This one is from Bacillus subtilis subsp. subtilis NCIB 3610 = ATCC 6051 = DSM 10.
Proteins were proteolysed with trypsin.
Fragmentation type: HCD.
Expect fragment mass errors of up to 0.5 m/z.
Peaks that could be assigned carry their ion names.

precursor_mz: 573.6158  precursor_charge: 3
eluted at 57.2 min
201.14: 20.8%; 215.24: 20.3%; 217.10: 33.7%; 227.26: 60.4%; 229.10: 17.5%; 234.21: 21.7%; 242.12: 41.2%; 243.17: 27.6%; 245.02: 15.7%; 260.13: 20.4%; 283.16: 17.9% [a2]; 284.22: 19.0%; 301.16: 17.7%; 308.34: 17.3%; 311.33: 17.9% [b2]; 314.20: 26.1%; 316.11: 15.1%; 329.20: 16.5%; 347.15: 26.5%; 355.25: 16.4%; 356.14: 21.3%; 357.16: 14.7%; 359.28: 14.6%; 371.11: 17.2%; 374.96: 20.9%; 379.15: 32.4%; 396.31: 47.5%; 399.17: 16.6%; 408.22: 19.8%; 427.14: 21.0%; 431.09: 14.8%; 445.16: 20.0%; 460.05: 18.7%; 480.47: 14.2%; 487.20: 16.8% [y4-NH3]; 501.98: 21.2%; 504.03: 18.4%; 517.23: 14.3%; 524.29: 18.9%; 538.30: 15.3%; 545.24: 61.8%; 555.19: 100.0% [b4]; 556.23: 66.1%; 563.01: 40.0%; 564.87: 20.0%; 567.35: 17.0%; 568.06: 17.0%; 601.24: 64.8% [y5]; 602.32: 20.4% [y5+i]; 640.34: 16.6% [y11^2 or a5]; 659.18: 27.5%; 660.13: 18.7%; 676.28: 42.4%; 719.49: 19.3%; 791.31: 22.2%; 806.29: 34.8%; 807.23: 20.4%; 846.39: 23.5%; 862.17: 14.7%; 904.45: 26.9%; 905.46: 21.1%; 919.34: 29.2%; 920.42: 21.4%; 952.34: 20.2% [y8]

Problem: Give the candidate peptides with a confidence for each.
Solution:
* FYEDIVGFFPEEVK (prob. 0.95)

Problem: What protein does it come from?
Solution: Uncharacterized protein YydD (yydD, Q45598), residues 297 to 310.

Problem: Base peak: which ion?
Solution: The ion b4 accounts for m/z 555.19: the first 4 residues (FYED), charge 1+.